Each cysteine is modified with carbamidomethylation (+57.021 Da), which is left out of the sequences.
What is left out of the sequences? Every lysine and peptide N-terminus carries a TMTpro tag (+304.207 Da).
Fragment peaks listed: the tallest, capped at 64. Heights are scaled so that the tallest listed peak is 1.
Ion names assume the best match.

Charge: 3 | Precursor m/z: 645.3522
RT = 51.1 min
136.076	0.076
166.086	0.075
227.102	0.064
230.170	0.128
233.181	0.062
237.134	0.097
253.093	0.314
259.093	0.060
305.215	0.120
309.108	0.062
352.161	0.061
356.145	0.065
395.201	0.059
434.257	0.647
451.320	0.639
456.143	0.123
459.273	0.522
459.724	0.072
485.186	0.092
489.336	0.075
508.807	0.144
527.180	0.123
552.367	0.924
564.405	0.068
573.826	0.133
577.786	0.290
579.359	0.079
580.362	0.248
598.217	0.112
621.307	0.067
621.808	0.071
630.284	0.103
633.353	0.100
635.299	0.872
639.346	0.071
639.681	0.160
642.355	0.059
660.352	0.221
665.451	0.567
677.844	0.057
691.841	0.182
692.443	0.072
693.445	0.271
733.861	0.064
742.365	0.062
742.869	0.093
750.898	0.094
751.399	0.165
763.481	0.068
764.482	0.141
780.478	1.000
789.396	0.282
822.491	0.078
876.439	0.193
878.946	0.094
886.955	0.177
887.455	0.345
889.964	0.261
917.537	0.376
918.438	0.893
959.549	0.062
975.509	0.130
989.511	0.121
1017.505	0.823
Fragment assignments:
m/z 451.320: y1 +K
m/z 552.367: y2 +T
m/z 665.451: y3 +L
m/z 780.478: y4 +D
m/z 917.537: y5 +H
m/z 459.273: y5++
m/z 508.807: y6++ +V
m/z 750.898: y10++
m/z 434.257: b1 +E
m/z 660.352: b3 +PE
m/z 789.396: b4 +E
m/z 918.438: b5 +E
m/z 1017.505: b6 +V
m/z 577.786: b7++ +H
m/z 635.299: b8++ +D
m/z 691.841: b9++ +L
m/z 742.365: b10++ +T
m/z 989.511: a6
m/z 639.346: prec-H2O+++
m/z 639.681: prec-NH3+++
m/z 227.102: internal PE
m/z 237.134: internal VH
m/z 253.093: internal HD
m/z 259.093: internal EE
m/z 352.161: internal VHD
m/z 356.145: internal PEE
m/z 485.186: internal PEEE
m/z 305.215: tag ion
m/z 742.869: b10++ iso1
m/z 751.399: y10++ iso1
Peptide matches: {"EPEEEVHDLTK": "99%"}
Modified residues: only the fixed ones
Precursor error: +3.0 ppm
Explained intensity: 72%
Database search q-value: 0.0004
From protein: Fermitin family homolog 3 (Fermt3, Q8K1B8)
Neutral mass: 1933.035 Da

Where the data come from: Species sampled: Mus musculus. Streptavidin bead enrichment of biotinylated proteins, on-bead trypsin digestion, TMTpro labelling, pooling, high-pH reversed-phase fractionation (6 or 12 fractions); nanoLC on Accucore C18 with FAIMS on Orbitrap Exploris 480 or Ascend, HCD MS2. The sample: extract: streptavidin-enriched biotinylated proteins; fraction: fraction 2. The sample was digested using trypsin. The fragmentation method was HCD.